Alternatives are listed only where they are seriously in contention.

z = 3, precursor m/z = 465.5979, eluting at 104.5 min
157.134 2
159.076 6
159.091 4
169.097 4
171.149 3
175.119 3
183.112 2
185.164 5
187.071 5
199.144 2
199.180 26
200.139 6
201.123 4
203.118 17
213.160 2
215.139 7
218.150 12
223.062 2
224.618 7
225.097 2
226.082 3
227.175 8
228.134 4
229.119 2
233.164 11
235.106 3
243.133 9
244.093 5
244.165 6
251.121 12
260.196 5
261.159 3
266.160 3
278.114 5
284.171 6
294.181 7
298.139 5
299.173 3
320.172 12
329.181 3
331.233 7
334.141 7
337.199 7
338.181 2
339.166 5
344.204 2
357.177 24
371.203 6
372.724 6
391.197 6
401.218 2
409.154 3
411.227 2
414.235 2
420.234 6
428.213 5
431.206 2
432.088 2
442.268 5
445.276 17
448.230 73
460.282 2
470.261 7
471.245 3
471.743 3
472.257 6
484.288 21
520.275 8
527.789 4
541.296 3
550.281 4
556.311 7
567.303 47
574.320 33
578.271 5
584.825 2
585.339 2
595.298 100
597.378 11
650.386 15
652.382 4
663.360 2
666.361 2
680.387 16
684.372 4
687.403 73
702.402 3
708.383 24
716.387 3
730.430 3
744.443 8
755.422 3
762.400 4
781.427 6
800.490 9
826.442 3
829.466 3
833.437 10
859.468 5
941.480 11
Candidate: RYQFIIENLAK 99%
Mass error: +0.1 ppm; Bond coverage: 8 of 10; Protein: Large ribosomal subunit protein uL3 (rplC, O66431); Taxon: Aquifex aeolicus; Observed mass: 1393.772 Da
Explained peaks: {"199.180": "int(II-CO)", "200.139": "y2-H2O", "201.123": "y2-NH3", "215.139": "int(IE-CO)", "218.150": "y2", "224.618": "b3^2", "226.082": "int(EN-H2O)", "227.175": "int(II)", "228.134": "int(NL)", "233.164": "int(FI-CO)", "243.133": "int(IE)", "244.093": "int(EN)", "261.159": "int(FI)", "299.173": "int(NLA)", "320.172": "b2", "331.233": "y3", "339.166": "int(IEN-H2O)", "344.204": "y6^2", "357.177": "int(IEN)", "420.234": "a3", "428.213": "int(ENLA)", "431.206": "b3-NH3", "445.276": "y4", "448.230": "b3", "470.261": "int(IIEN)", "556.311": "y5-H2O", "567.303": "a4", "574.320": "y5", "578.271": "b4-NH3", "595.298": "b4", "680.387": "a5", "687.403": "y6", "708.383": "b5", "800.490": "y7"}

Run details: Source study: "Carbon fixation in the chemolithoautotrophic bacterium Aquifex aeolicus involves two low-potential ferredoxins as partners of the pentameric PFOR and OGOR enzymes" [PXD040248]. In terms of species, the sample is from Aquifex aeolicus. Recorded for this sample: strain: VF5; material: cells; medium: SME mineral medium with thiosulfate under H2/CO2; time: late exponential phase; extract: total protein extract (5% SDS), S-Trap digestion. The protein sample was treated with trypsin for digestion. Instrument and fragmentation method: Q Exactive, HCD.